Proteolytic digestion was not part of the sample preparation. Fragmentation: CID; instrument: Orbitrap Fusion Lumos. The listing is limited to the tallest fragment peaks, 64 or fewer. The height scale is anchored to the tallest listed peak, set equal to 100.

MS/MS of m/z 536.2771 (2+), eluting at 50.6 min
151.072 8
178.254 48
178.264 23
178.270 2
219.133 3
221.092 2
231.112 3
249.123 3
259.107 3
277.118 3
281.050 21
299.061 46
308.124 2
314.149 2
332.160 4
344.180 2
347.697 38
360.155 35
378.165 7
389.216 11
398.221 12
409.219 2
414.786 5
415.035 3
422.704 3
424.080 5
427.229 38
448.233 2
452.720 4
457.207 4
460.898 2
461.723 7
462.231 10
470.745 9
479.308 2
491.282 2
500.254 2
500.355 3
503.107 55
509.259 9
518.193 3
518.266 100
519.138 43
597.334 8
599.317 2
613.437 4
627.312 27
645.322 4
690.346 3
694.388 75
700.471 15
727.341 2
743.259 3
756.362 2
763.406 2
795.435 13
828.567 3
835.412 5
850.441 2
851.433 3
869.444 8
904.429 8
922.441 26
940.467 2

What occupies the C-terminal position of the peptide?
It is leucine or isoleucine (L/I).

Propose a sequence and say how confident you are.
1. EFTPAVHASL | 0.99

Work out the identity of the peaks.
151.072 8 unknown
178.254 48 unknown
178.264 23 unknown
178.270 2 unknown
219.133 3 y2
221.092 2 unknown
231.112 3 unknown
249.123 3 a2
259.107 3 b2-H2O
277.118 3 b2
281.050 21 unknown
299.061 46 unknown
308.124 2 unknown
314.149 2 unknown
332.160 4 unknown
344.180 2 unknown
347.697 38 y7++
360.155 35 b3-H2O
378.165 7 b3
389.216 11 y8-H2O++
398.221 12 y8++
409.219 2 y4-H2O
414.786 5 unknown
415.035 3 unknown
422.704 3 unknown
424.080 5 unknown
427.229 38 y4
448.233 2 unknown
452.720 4 unknown
457.207 4 b4-H2O
460.898 2 unknown
461.723 7 b9-H2O++
462.231 10 unknown
470.745 9 unknown
479.308 2 unknown
491.282 2 unknown
500.254 2 unknown
500.355 3 unknown
503.107 55 unknown
509.259 9 unknown
518.193 3 unknown
518.266 100 unknown
519.138 43 unknown
597.334 8 y6
599.317 2 unknown
613.437 4 unknown
627.312 27 b6-H2O
645.322 4 b6
690.346 3 unknown
694.388 75 y7
700.471 15 unknown
727.341 2 unknown
743.259 3 unknown
756.362 2 unknown
763.406 2 unknown
795.435 13 y8
828.567 3 unknown
835.412 5 b8-H2O
850.441 2 unknown
851.433 3 unknown
869.444 8 unknown
904.429 8 unknown
922.441 26 b9-H2O
940.467 2 unknown